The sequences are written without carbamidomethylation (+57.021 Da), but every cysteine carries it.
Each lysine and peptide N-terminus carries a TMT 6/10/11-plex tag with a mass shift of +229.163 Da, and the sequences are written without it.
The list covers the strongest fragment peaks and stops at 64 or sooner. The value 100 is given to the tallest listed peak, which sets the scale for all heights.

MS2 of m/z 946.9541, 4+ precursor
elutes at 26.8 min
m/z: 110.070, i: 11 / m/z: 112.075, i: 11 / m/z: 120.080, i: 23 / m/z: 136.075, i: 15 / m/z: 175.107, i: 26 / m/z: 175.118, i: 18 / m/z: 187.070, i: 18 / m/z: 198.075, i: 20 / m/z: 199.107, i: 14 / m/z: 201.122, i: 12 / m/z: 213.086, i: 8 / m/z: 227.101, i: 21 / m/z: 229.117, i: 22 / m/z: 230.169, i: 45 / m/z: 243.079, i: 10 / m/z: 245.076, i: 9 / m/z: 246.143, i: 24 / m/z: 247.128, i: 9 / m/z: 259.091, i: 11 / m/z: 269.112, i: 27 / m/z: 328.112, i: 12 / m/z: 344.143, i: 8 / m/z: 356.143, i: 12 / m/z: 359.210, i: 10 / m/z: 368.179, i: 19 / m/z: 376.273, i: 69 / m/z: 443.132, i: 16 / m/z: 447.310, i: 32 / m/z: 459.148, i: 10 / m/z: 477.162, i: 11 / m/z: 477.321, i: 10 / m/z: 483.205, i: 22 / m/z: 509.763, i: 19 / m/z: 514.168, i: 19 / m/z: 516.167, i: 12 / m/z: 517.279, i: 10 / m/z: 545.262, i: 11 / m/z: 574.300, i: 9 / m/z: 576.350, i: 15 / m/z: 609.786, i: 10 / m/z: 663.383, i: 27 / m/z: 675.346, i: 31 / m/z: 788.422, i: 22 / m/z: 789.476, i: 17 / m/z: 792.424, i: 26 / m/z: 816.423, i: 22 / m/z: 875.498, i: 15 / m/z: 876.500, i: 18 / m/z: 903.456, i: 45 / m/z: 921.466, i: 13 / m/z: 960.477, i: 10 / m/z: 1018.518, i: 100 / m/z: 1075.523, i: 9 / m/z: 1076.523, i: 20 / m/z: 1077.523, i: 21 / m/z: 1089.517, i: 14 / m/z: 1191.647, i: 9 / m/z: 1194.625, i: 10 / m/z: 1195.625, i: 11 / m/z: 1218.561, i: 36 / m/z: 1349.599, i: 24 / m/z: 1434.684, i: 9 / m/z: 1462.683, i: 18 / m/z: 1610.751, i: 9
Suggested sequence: ESAGTLNGEEMLFQTESSQGEGAALPEESEAK
ID confidence: 0.90
Modified residues: only the fixed ones
Precursor error: -4.4 ppm
Cleavages seen: 12 of 31
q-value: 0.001
Neutral mass: 3783.787 Da
Marked peaks:
mz,ion
120.08,immonium F
230.17,tag ion
356.14,PEE internal
359.21,b1
376.27,y1
447.31,y2
509.76,y7²⁺
517.28,b3
574.30,b4
576.35,y3
663.38,y4
675.35,b5
788.42,b6
792.42,y5
903.46,y6-H2O
921.47,y6
1018.52,y7

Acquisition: Cleavage enzyme: trypsin. Fragmentation was carried out by HCD.